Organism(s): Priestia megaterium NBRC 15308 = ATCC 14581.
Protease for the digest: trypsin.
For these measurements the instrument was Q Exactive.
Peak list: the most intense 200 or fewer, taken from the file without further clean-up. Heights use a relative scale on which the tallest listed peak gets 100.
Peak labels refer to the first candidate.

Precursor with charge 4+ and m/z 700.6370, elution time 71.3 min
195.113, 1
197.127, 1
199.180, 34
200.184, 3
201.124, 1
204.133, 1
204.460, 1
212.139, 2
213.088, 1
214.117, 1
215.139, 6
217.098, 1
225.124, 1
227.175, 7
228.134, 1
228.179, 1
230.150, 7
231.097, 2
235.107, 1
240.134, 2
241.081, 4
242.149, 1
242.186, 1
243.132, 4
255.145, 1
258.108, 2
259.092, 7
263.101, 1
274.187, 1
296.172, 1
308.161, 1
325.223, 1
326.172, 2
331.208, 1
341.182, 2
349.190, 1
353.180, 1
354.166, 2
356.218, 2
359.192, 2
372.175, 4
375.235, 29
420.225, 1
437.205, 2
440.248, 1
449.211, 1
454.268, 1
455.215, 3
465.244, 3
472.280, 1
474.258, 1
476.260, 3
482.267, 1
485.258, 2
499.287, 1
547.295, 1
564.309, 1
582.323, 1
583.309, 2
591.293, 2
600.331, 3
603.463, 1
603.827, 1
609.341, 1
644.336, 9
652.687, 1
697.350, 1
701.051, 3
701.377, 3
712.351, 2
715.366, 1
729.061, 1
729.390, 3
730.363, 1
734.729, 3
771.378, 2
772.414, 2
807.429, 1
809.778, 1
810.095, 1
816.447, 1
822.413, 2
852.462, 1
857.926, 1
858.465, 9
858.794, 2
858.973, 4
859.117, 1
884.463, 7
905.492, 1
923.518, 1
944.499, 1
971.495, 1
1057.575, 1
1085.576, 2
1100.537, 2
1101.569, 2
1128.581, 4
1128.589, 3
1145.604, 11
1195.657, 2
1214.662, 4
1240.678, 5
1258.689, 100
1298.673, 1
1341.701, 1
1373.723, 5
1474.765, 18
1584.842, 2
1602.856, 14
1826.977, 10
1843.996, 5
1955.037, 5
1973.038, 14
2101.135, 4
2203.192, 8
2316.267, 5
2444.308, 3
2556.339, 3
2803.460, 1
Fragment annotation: 274.187 y2 | 375.235 y3 | 644.336 y6 | 474.258 y8++ | 1145.604 y10 | 1258.689 y11 | 1373.723 y12 | 1474.765 y13 | 1602.856 y14 | 1843.996 y16 | 1973.038 y17 | 2101.135 y18 | 734.729 y19+++ | 2444.308 y21 | 227.175 b2 | 356.218 b3 | 485.258 b4 | 1128.581 y10-NH3 | 1240.678 y11-H2O | 1584.842 y14-H2O | 1826.977 y16-NH3 | 1955.037 y17-H2O | 2556.339 y22-NH3 | 199.180 a2 | 197.127 IT-H2O internal | 201.124 TV internal | 212.139 TK-H2O internal | 215.139 IT internal | 225.124 IE-H2O internal | 230.150 TK internal | 231.097 EE-CO internal | 241.081 EE-H2O internal | 242.149 QL internal | 242.186 LK internal | 243.132 IE internal | 258.108 EQ internal | 259.092 EE internal | 326.172 DLP internal | 341.182 TKE-H2O internal | 354.166 IEE-H2O internal | 359.192 TKE internal | 372.175 IEE internal | 499.287 KEQL internal | 200.184 a2 isotope | 228.179 b2 isotope
Possible identities:
1. LIEEITKEQLKTDLPTFRPGDTVR	0.99
Modified residues: none | Elemental formula: C124H207N33O40 | Explained intensity: 73% | Backbone bonds with an ion: 16 of 23 | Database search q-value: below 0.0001 | Protein: Large ribosomal subunit protein bL19 (rplS, A0A0B6AZ71) | Location: 4-27 | Species: Priestia megaterium | Precursor neutral mass: 2798.519 Da